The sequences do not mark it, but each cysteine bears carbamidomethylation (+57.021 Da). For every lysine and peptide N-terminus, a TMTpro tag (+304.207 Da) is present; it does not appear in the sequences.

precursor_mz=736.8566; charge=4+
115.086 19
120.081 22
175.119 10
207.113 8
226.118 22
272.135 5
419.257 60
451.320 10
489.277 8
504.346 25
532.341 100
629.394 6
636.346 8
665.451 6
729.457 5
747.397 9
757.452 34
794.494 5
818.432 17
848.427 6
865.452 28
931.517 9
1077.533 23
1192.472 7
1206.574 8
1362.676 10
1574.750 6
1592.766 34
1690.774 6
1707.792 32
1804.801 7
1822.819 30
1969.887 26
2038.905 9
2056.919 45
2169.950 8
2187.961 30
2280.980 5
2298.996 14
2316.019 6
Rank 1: NIPQMSFDDTEREPDQTFSLNR
Estimated probability: 99%
PTMs: only the fixed ones
Calculated mass: 2943.3993 Da
Precursor mass error: -0.7 ppm
Explained intensity: 87%
Backbone bonds with an ion: 16 of 21
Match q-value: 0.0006
Protein: PITH domain-containing protein 1 (Pithd1, A0A8I6AJ04)
Residues: 153-174
Species: Rattus norvegicus
Precursor neutral mass: 2943.397 Da
Ion assignments: 120.081 = imm(F) | 175.119 = y1 | 226.118 = internal PQ | 272.135 = y2-NH3 | 419.257 = b1 | 489.277 = y4 | 504.346 = a2 | 532.341 = b2 | 629.394 = b3 | 636.346 = y5 | 729.457 = a4 | 757.452 = b4 | 848.427 = y7-NH3 | 865.452 = y7 | 1077.533 = y9 | 1206.574 = y10 | 1362.676 = y11 | 1574.750 = y13-H2O | 1592.766 = y13 | 1690.774 = y14-NH3 | 1707.792 = y14 | 1804.801 = y15-H2O | 1822.819 = y15 | 1969.887 = y16 | 2038.905 = y17-H2O | 2056.919 = y17 | 2169.950 = y18-H2O | 2187.961 = y18 | 2298.996 = y19-NH3 | 2316.019 = y19

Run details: The specimen is from Rattus norvegicus. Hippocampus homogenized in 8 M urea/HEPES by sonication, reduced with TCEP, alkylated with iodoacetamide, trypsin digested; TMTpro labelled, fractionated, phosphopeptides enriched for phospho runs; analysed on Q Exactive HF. Sample conditions: material: hippocampus; time: aged (70 weeks old at start); tmt mix: ethanol gavage and water gavage rats; fraction: 19. Cleavage enzyme: trypsin. Spectrometer: Q Exactive HF.